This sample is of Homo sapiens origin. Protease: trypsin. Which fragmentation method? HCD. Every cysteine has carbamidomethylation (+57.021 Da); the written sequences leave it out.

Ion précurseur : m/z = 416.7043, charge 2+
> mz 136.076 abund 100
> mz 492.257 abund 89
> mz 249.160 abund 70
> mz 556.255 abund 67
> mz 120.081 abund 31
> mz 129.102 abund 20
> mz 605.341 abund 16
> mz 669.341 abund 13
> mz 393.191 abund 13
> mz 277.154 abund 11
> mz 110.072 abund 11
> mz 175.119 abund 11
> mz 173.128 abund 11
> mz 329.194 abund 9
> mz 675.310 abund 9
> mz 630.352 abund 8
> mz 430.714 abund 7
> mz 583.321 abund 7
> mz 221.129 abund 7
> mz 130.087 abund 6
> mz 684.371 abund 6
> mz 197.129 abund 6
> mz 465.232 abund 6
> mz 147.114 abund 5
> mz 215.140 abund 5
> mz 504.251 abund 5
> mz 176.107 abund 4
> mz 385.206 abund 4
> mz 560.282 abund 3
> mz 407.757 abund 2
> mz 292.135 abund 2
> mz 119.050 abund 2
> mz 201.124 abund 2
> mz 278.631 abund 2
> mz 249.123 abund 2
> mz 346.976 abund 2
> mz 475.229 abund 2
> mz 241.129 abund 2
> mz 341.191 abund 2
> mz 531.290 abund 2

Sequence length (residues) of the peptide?
6 residues in total.

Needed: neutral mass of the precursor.
The expression (m/z − 1.00728) × 2 evaluates to 831.394 Da.

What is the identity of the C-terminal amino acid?
The residue is arginine (R).

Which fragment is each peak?
* 175.12 = y1 +R
* 393.19 = y3 +AM(+15.99)
* 556.26 = y4 +Y
* 278.63 = y4²⁺
* 669.34 = y5 +L
* 277.15 = b2 +YL
* 329.19 = y3-CH4SO
* 492.26 = y4-CH4SO
* 605.34 = y5-CH4SO
* 249.16 = a2
* 136.08 = immonium Y

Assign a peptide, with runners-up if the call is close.
YLYAM(+15.99)R - probable

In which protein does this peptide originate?
Hexokinase-1 (HK1, P19367), residues 25 to 30.

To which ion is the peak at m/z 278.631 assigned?
The ion observed at m/z 278.631 is y4²⁺. It represents the last 4 residues (YAMR), charge 2+.